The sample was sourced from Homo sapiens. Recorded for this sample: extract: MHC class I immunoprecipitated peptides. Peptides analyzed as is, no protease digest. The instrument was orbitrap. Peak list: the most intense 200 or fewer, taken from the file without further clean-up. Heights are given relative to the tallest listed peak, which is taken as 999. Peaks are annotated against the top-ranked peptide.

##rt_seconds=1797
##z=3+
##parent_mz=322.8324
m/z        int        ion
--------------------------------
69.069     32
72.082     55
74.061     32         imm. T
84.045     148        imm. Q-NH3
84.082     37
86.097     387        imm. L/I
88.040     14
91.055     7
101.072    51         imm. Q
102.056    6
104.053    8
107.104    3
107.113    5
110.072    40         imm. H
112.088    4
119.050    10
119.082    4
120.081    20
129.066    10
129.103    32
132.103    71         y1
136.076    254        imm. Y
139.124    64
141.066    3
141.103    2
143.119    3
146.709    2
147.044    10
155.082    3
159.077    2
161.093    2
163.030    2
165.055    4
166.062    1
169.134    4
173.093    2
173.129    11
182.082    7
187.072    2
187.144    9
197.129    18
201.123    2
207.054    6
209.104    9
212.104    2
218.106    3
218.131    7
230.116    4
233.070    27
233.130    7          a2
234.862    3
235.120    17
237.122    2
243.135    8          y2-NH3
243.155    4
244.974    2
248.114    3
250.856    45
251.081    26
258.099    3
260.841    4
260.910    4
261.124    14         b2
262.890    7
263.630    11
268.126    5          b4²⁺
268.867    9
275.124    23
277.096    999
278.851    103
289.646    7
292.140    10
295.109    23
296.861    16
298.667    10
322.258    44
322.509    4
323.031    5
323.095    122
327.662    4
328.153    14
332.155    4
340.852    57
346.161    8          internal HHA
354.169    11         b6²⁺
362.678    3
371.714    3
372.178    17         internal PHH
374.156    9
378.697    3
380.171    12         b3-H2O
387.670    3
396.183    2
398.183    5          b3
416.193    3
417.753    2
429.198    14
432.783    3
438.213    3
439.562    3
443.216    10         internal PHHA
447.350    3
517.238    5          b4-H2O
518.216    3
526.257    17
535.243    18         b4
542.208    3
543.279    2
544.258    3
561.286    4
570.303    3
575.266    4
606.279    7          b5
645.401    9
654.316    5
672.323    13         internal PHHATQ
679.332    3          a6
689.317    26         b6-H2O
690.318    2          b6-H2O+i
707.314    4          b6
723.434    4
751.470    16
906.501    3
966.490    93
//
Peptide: YPHHATQL (prob. 98%)
Calculated mass: 965.4719 Da
Intensity explained: 34%
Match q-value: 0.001
Protein match: Ataxin-2-like protein (ATXN2L, Q8WWM7)
Taxon: Homo sapiens
Measured neutral mass: 965.475 Da